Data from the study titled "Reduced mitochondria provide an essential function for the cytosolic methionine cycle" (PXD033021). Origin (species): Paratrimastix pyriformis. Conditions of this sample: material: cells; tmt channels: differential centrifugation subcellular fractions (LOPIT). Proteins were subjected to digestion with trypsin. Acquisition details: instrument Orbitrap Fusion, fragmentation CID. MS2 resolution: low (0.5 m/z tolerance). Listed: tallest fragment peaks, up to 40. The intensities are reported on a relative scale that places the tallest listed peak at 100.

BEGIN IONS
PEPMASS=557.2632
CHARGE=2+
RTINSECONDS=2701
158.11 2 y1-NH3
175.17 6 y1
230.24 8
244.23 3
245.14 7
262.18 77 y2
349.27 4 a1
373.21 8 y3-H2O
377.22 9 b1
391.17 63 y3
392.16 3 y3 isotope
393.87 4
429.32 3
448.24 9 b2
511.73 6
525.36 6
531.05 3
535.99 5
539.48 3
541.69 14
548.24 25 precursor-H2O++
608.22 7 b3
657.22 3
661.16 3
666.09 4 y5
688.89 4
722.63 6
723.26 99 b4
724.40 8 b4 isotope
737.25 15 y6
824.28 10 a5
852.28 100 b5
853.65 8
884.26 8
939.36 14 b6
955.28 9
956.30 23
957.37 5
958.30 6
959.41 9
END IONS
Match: (tmt)-FAC(cam)DESR, almost certain, 99%
PTMs: a TMT 6/10/11-plex tag on the N-terminus and carbamidomethylation on C3; Molecular formula: C43[13C]4H73N12[15N]O16S; Calculated mass: 1112.5123 Da; Precursor mass error: -0.5 ppm; Bond coverage: 6 of 6; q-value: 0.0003; Protein match: Alpha-galactosidase (PAPYR_53, A0ABQ8V192); Location: 57-63; Taxon: Paratrimastix pyriformis; Stretches of unproven order: none